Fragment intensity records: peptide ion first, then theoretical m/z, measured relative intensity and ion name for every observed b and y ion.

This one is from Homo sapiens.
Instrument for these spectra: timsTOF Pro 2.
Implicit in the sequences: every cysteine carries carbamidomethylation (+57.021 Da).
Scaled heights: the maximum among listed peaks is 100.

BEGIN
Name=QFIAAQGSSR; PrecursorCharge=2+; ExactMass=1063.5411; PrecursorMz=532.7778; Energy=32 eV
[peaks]
276.134 / 37 b2
389.218 / 31 b3
406.204 / 55 y4
460.255 / 15 b4
531.293 / 22 b5
534.263 / 46 y5
605.300 / 86 y6
676.337 / 100 y7
716.373 / 3 b7
789.421 / 64 y8
936.490 / 31 y9
END

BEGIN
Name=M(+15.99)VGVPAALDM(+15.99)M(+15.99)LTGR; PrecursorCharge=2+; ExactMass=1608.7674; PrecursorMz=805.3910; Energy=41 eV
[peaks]
304.133 / 83 b3
333.188 / 49 y3
403.201 / 73 b4
571.291 / 100 b6
642.328 / 81 b7
740.343 / 57 y6
855.370 / 44 y7
870.439 / 9 b9
968.454 / 88 y8
1017.474 / 24 b10
1039.491 / 21 y9
1110.528 / 77 y10
1207.581 / 65 y11
1306.649 / 69 y12
1363.671 / 58 y13
END

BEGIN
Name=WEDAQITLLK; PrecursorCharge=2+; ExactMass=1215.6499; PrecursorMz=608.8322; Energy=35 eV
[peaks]
260.197 / 15 y2
373.281 / 66 y3
431.156 / 64 b3
474.329 / 49 y4
587.413 / 47 y5
630.252 / 15 b5
715.471 / 100 y6
743.336 / 35 b6
786.508 / 35 y7
901.535 / 39 y8
1030.578 / 53 y9
END

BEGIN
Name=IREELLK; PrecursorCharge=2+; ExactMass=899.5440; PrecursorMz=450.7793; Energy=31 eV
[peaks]
399.235 / 75 b3
502.324 / 20 y4
528.278 / 100 b4
631.366 / 18 y5
641.362 / 85 b5
754.446 / 51 b6
END

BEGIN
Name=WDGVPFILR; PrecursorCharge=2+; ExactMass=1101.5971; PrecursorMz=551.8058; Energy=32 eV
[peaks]
302.114 / 54 b2
359.135 / 55 b3
401.287 / 35 y3
458.203 / 51 b4
548.355 / 90 y4
645.408 / 97 y5
744.477 / 42 y6
801.498 / 100 y7
916.525 / 50 y8
END

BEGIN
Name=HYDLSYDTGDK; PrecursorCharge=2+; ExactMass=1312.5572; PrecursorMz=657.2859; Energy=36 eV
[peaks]
301.130 / 39 b2
319.161 / 41 y3
416.156 / 52 b3
420.209 / 52 y4
529.241 / 43 b4
535.236 / 48 y5
616.273 / 51 b5
698.299 / 59 y6
779.336 / 100 b6
785.331 / 61 y7
894.363 / 46 b7
898.415 / 26 y8
995.411 / 36 b8
1013.442 / 69 y9
1052.432 / 32 b9
1167.459 / 36 b10
1176.505 / 52 y10
END

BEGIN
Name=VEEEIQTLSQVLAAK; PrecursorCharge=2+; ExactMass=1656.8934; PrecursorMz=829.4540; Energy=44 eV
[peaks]
229.118 / 67 b2
289.187 / 67 y3
358.161 / 54 b3
402.271 / 47 y4
487.203 / 53 b4
600.288 / 51 b5
629.398 / 48 y6
716.430 / 47 y7
728.346 / 62 b6
829.394 / 71 b7
829.514 / 100 y8
930.562 / 85 y9
942.478 / 68 b8
1029.510 / 33 b9
1058.620 / 100 y10
1171.704 / 56 y11
1256.637 / 18 b11
1300.747 / 41 y12
1369.721 / 51 b12
1429.790 / 23 y13
END

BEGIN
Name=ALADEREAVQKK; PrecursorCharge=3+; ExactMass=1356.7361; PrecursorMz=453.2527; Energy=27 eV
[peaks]
275.208 / 20 y2
393.193 / 35 b7^2
494.283 / 14 y8^2
502.335 / 13 y4
551.796 / 15 y9^2
573.372 / 7 y5
587.315 / 100 y10^2
643.857 / 26 y11^2
987.558 / 2 y8
1083.543 / 6 b10
1102.585 / 10 y9
END